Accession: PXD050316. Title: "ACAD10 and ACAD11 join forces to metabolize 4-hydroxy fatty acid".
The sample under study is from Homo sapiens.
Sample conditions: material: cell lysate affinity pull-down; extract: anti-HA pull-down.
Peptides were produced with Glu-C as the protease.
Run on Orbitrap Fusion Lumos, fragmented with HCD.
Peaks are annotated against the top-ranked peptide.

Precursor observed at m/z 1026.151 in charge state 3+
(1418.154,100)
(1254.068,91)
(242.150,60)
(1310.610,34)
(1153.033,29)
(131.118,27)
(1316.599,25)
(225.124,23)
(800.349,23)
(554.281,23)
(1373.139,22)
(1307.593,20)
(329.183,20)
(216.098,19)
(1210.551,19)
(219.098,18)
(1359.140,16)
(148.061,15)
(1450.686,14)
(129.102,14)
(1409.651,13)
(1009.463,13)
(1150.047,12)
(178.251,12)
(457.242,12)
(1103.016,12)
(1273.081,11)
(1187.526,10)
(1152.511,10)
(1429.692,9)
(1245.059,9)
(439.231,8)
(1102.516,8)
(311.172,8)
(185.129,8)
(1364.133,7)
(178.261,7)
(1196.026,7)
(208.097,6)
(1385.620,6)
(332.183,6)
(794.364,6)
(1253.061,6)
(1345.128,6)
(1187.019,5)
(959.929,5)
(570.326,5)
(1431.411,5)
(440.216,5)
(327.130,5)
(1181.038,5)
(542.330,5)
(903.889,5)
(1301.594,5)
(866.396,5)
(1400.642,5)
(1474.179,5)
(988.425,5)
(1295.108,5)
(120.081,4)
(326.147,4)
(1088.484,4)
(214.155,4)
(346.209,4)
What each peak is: 148.061 -> y1, 185.129 -> int. IA, 214.155 -> a2, 216.098 -> int. QS, 219.098 -> y2, 225.124 -> b2-17, 242.150 -> b2, 311.172 -> b3-18, 329.183 -> b3, 332.183 -> y3, 439.231 -> b4-18, 440.216 -> b4-17, 457.242 -> b4, 542.330 -> a5, 570.326 -> b5, 959.929 -> y17(2+), 1009.463 -> y18(2+), 1102.516 -> y20(2+), 1103.016 -> y20(2+)+i, 1150.047 -> b21(2+), 1153.033 -> y21(2+), 1210.551 -> y22(2+), 1245.059 -> y23-18(2+), 1254.068 -> y23(2+), 1273.081 -> b23(2+), 1301.594 -> y24-18(2+), 1307.593 -> b24-18(2+), 1310.610 -> y24(2+), 1316.599 -> b24(2+), 1364.133 -> b25-18(2+), 1373.139 -> b25(2+), 1409.651 -> y26-17(2+), 1418.154 -> y26(2+), 1429.692 -> b26(2+)
Putative peptide: LQSQISDTSVVLSMDNSRSLDMDSIIAE with a sodium ion in place of a proton (+21.982 Da); the site is not settled
P(correct): 90%
Next best: -
Precursor neutral mass: 3075.431 Da